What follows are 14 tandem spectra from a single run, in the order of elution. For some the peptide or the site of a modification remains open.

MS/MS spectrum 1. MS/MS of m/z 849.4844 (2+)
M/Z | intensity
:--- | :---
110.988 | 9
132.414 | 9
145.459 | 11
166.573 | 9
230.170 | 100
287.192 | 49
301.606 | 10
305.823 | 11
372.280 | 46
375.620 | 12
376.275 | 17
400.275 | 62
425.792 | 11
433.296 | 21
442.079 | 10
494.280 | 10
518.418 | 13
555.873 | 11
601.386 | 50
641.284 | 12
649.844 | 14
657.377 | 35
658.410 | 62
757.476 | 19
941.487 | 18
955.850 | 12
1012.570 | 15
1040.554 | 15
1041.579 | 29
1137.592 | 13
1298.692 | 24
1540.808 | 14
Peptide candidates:
1) [+229.1629]-GLP[+15.9949]GSP[+15.9949]GNVGPAGK[+229.1629] | 0.70
Measured neutral mass: 1696.954 Da
Peaks accounted for:
230.170 tag ion
287.192 b1
372.280 a2
376.275 y1
400.275 b2
433.296 y2
601.386 y4
649.844 y12++
657.377 b5
658.410 y5
757.476 y6
941.487 b8
1040.554 b9
1041.579 y9
1298.692 y12

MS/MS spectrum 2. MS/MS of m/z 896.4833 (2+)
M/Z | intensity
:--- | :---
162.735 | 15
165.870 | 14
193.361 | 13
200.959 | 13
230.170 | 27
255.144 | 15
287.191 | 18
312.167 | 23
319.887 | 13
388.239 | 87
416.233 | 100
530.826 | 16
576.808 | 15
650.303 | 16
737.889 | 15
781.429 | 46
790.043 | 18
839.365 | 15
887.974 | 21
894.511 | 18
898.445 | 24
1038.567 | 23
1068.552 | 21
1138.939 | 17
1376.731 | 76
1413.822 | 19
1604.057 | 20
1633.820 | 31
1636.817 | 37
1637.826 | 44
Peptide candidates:
1) [+229.1629]-GEP[+15.9949]GPAGSIGPVGAAGPR | 0.35
Measured neutral mass: 1790.952 Da
Peaks accounted for:
230.170 tag ion
255.144 y2-NH3
287.191 b1
312.167 y3-NH3
388.239 a2
416.233 b2
781.429 y9
887.974 precursor-NH3++
894.511 y10
898.445 b8
1038.567 y12
1068.552 b10
1376.731 y16

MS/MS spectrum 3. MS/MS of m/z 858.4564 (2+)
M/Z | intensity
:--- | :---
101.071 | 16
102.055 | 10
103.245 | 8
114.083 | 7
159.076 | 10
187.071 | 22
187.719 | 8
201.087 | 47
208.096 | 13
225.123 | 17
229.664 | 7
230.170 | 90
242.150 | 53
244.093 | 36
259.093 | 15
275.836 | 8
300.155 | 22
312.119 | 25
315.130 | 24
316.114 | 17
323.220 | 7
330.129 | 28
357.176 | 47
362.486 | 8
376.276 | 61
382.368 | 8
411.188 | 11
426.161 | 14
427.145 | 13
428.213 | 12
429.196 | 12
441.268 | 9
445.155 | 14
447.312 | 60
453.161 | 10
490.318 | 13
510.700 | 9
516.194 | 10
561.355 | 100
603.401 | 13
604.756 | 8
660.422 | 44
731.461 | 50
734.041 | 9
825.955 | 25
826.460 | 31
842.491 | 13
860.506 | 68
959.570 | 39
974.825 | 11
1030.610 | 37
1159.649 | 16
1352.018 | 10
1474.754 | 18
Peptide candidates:
1) LQDAEEAVEAVNAK[+229.1629] | 0.99
Error: +2.5 ppm | Measured neutral mass: 1714.898 Da | Order not shown by the fragments: L1-Q2
Peaks accounted for:
101.071 immonium Q
102.055 immonium E
159.076 internal-DA-CO
187.071 internal-DA
201.087 internal-AE
225.123 b2-NH3
230.170 tag ion
242.150 b2
244.093 internal-QD
259.093 internal-EE
300.155 internal-EAV
312.119 internal-AEE-H2O
315.130 internal-QDA
316.114 internal-DAE
330.129 internal-AEE
357.176 b3
376.276 y1
411.188 b4-NH3
428.213 b4
429.196 internal-EEAV
445.155 internal-DAEE
447.312 y2
561.355 y3
660.422 y4
731.461 y5
842.491 y6-H2O
860.506 y6
959.570 y7
1030.610 y8
1159.649 y9
1474.754 y12

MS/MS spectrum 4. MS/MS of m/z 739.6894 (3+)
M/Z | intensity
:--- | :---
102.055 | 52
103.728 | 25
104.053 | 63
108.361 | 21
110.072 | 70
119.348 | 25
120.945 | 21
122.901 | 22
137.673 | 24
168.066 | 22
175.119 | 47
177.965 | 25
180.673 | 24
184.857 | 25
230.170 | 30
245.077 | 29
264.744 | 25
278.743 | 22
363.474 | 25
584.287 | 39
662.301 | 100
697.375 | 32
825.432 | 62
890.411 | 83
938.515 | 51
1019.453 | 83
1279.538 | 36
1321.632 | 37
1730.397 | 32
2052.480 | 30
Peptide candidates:
1) [+229.1629]-MEGDLN[+0.9840]EMEIQLSHANR | 0.98
Error: +2.7 ppm | Measured neutral mass: 2216.046 Da | Order not shown by the fragments: M1-D4, L5-N6, M8-E9, S13-N16
Peaks accounted for:
102.055 immonium E
104.053 immonium M
110.072 immonium H
175.119 y1
230.170 tag ion
245.077 internal-N[+0.9840]E
584.287 y5
662.301 b4
697.375 y6
825.432 y7
890.411 b6
938.515 y8
1019.453 b7
1279.538 b9

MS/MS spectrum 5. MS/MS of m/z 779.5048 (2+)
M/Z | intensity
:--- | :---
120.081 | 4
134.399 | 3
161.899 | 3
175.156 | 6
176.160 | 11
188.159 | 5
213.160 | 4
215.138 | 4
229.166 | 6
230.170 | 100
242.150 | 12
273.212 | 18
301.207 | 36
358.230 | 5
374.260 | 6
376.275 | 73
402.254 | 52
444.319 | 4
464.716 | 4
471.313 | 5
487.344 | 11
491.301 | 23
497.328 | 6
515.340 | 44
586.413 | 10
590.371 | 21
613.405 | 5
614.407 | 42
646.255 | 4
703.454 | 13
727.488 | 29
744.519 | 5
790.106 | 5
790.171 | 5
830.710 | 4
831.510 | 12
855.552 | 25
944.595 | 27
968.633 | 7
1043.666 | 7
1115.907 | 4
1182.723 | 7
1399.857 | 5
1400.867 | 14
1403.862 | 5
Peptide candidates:
1) [+229.1629]-ATLVLQIVDK[+229.1629] | 0.99
Error: +2.8 ppm | Measured neutral mass: 1556.995 Da | Order not shown by the fragments: none
Peaks accounted for:
213.160 internal-LV
215.138 internal-TL
230.170 tag ion
242.150 internal-LQ
273.212 a1
301.207 b1
374.260 a2
376.275 y1
402.254 b2
487.344 a3
491.301 y2
497.328 b3-H2O
515.340 b3
586.413 a4
590.371 y3
614.407 b4
703.454 y4
727.488 b5
831.510 y5
855.552 b6
944.595 y6
968.633 b7
1043.666 y7
1182.723 b9

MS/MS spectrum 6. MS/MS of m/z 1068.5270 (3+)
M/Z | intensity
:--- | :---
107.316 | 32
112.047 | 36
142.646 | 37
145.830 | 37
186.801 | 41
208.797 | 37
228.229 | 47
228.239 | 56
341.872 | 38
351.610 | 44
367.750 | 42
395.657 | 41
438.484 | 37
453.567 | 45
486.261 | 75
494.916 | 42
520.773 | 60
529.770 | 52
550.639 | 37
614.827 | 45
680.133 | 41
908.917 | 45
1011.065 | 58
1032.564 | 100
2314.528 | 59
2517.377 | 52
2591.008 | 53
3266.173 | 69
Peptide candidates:
1) [+229.1629]-AYHEQLSVAEITSSC[+45.9877]FEPNSQMVK[+229.1629] selected as M+1 | 0.60
Measured neutral mass: 3202.559 Da (M+1 peak)
Peaks accounted for:
486.261 b6++
520.773 b7-H2O++
529.770 b7++
614.827 b9++
1032.564 y7

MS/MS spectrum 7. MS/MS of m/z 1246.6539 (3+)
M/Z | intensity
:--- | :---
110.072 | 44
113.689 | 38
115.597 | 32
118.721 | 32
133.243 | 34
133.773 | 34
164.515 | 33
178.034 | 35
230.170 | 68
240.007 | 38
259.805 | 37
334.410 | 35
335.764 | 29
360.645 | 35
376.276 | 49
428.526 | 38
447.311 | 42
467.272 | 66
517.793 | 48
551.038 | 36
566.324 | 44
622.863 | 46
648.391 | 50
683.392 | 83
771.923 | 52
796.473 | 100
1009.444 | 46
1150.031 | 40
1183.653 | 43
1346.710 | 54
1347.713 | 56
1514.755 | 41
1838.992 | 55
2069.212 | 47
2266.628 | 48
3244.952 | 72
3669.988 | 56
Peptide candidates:
1) [+229.1629]-EAGPVIHTPLVDTISEEGDTVYFTSSISNAK[+229.1629] selected as M+2 | 0.90
Measured neutral mass: 3736.940 Da (M+2 peak) | Order not shown by the fragments: E1-V5, V11-V21, F23-I27, S28-N29
Peaks accounted for:
110.072 immonium H
230.170 tag ion
376.276 y1
447.311 y2
467.272 b7++
517.793 b8++
566.324 b9++
622.863 b10++
648.391 y4
683.392 b5
796.473 b6
1183.653 y9
1346.710 y10
1347.713 y10 isotope

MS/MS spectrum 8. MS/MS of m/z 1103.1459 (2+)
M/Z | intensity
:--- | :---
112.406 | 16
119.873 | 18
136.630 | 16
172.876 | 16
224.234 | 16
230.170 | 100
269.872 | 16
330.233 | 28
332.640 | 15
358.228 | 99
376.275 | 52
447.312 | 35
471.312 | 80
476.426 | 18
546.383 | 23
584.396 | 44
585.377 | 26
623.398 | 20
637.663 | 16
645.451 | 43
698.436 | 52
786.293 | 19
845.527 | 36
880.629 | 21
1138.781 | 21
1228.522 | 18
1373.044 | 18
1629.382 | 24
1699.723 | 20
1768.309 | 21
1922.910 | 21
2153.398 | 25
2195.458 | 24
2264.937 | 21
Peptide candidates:
1) [+229.1629]-QLINFTQELQDVVAK[+229.1629] selected as M+1 | 0.99
Measured neutral mass: 2204.277 Da (M+1 peak) | Order not shown by the fragments: F5-D11
Peaks accounted for:
230.170 tag ion
330.233 a1
358.228 b1
376.275 y1
447.312 y2
471.312 b2
546.383 y3
584.396 b3
645.451 y4
698.436 b4

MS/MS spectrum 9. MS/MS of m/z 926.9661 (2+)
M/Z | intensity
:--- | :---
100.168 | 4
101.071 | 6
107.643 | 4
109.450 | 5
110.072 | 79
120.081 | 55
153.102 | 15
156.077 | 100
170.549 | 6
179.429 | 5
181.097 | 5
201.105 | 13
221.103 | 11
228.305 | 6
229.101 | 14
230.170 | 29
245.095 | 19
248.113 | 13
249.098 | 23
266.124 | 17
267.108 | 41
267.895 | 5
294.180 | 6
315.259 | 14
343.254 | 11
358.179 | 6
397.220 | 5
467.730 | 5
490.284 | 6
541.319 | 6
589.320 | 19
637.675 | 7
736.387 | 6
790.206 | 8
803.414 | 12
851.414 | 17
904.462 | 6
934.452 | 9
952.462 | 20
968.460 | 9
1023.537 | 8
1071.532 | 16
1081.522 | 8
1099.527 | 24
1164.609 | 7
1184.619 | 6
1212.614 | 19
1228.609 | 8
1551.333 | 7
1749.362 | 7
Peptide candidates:
1) [+229.1629]-LMDFDTFLPM[+15.9949]LQH | 0.75
2) [+229.1629]-LMDFDTFLP[+15.9949]MLQH | 0.20
Measured neutral mass: 1851.918 Da
Peaks accounted for, taking the likeliest candidate:
101.071 immonium Q
110.072 immonium H
120.081 immonium F
156.077 y1
230.170 tag ion
245.095 internal-PM[+15.9949]
266.124 y2-H2O
267.108 y2-NH3
315.259 a1
343.254 b1
358.179 internal-LPM[+15.9949]
397.220 y3
589.320 b3
736.387 b4
851.414 b5
934.452 b6-H2O
952.462 b6
1071.532 a7
1081.522 b7-H2O
1099.527 b7
1184.619 a8
1212.614 b8

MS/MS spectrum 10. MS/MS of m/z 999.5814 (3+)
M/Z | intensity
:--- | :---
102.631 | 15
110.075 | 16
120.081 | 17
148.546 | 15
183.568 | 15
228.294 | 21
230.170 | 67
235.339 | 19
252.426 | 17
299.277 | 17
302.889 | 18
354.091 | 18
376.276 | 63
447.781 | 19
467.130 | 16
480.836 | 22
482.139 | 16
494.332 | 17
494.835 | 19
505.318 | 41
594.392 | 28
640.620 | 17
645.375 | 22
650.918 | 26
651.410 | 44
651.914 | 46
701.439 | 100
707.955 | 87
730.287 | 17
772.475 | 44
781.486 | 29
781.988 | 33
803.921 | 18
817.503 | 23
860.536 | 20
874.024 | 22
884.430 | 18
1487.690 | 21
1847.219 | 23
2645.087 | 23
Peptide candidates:
1) [+229.1629]-SSLK[+229.1629]LLSNLFANYAGADAPVEK[+229.1629] selected as M+1 | 0.90
Measured neutral mass: 2995.722 Da (M+1 peak) | Order not shown by the fragments: S1-L5, L6-S7, A11-N12, Y13-D17, P19-V20
Peaks accounted for:
120.081 immonium F
230.170 tag ion
376.276 y1
494.332 b5++
494.835 b5++ isotope
505.318 y2
594.392 b7++
651.410 b8++
651.914 b8++ isotope
701.439 y4
707.955 b9++
772.475 y5
781.486 b10++
781.988 b10++ isotope
874.024 b12++

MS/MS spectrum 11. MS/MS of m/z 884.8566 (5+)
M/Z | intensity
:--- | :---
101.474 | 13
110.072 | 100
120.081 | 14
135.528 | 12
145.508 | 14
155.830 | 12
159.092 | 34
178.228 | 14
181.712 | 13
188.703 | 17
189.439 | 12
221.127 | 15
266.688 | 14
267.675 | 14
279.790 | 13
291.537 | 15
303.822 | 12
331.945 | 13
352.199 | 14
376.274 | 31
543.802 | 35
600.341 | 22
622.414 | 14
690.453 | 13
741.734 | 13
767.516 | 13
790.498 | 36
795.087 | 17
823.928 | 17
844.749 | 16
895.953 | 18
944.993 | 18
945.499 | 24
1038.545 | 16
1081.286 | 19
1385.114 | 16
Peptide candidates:
1) [+229.1629]-REVETIELMTTNLEWLHGC[+45.9877]PPPYHTFEEPAFVK[+229.1629] selected as M+2 | 0.90
Measured neutral mass: 4419.247 Da (M+2 peak) | Order not shown by the fragments: R1-E7, M9-N12, L13-E14, W15-P20, P21-E28, P29-A30, F31-V32
Peaks accounted for:
110.072 immonium H
120.081 immonium F
159.092 immonium W
376.274 y1
543.802 b7++
600.341 b8++
622.414 y3
790.498 y5
823.928 b12++
895.953 y13++
944.993 b14++
945.499 b14++ isotope

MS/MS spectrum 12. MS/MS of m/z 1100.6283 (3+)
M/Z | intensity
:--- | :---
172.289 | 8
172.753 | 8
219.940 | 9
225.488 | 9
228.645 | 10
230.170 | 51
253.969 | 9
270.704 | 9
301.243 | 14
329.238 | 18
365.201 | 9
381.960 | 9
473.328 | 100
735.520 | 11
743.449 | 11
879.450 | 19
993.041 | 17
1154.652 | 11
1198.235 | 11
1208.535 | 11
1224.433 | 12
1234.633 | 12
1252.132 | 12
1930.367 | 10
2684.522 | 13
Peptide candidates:
1) [+229.1629]-VVSLDENFRPQNELIPLLYIQDPK[+229.1629] selected as M+1 | 0.55
Measured neutral mass: 3298.863 Da (M+1 peak)
Peaks accounted for:
230.170 tag ion
301.243 a1
329.238 b1
473.328 y2
743.449 b5
879.450 b13++

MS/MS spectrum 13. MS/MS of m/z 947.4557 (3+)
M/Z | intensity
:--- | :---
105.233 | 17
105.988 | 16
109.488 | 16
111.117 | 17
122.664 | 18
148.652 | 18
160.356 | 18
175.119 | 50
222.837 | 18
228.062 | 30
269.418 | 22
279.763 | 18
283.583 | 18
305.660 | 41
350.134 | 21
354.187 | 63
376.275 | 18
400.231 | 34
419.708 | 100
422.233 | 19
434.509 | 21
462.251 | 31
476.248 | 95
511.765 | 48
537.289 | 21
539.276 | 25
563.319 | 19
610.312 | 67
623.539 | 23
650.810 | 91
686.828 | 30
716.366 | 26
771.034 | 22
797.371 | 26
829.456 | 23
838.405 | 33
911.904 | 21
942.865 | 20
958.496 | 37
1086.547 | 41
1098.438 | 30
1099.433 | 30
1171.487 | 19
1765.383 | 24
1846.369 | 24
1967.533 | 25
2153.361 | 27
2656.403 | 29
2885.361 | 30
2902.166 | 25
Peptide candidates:
1) [+229.1629]-GHDAPMIAYDALLAAGSSWDELC[+45.9877]R selected as M+3 | 0.90
Measured neutral mass: 2839.345 Da (M+3 peak) | Order not shown by the fragments: G1-D3, Y9-D10, A11-A15, G16-C23
Peaks accounted for:
175.119 y1
305.660 b4++
350.134 internal-AYD
354.187 b5++
419.708 b6++
476.248 b7++
511.765 b8++
539.276 b3
610.312 b4
650.810 b10++
838.405 b6
1098.438 y9
1099.433 y9 isotope

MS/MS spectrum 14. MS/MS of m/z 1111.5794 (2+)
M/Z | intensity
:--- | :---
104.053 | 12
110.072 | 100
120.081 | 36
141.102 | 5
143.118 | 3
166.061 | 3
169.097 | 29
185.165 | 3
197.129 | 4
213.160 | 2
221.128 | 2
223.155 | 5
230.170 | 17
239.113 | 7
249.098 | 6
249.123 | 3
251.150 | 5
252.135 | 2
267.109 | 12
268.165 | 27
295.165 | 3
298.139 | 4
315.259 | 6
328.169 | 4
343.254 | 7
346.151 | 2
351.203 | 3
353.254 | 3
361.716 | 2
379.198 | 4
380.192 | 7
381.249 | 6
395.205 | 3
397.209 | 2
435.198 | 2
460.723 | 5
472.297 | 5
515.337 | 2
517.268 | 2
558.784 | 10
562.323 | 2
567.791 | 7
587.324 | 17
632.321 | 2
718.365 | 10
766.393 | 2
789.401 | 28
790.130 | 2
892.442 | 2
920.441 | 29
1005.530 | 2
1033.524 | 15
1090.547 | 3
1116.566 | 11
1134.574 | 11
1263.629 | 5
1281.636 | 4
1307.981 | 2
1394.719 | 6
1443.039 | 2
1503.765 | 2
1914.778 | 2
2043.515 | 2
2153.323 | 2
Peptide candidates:
1) [+229.1629]-IEDMAMLTFLHEPAVLY | 0.99
Error: +3.4 ppm | Measured neutral mass: 2221.144 Da | Order not shown by the fragments: P13-V15, L16-Y17
Peaks accounted for:
104.053 immonium M
110.072 immonium H
120.081 immonium F
141.102 internal-PA-CO
169.097 internal-PA
185.165 internal-VL-CO
213.160 internal-VL
221.128 internal-TF-CO
223.155 internal-LH-CO
230.170 tag ion
239.113 internal-HE-CO
249.098 internal-HE-H2O
249.123 internal-TF
251.150 internal-LH
267.109 internal-HE
268.165 internal-PAV
295.165 y2
298.139 internal-EPA
315.259 a1
343.254 b1
380.192 internal-LHE
381.249 internal-PAVL
397.209 internal-EPAV
435.198 internal-HEPA
472.297 b2
562.323 y5
587.324 b3
718.365 b4
766.393 b11++
789.401 b5
892.442 a6
920.441 b6
1005.530 a7
1033.524 b7
1116.566 b8-H2O
1134.574 b8
1263.629 b9-H2O
1281.636 b9
1394.719 b10

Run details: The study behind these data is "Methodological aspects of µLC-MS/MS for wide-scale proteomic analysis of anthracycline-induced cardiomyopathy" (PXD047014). This sample is of Oryctolagus cuniculus origin. Experimental condition: strain: New Zealand White; material: left ventricular myocardium; tmt channels: daunorubicin-treated and saline control, 3 animals each. Peptides were produced with trypsin as the protease. Acquisition details: instrument Q Exactive, fragmentation HCD.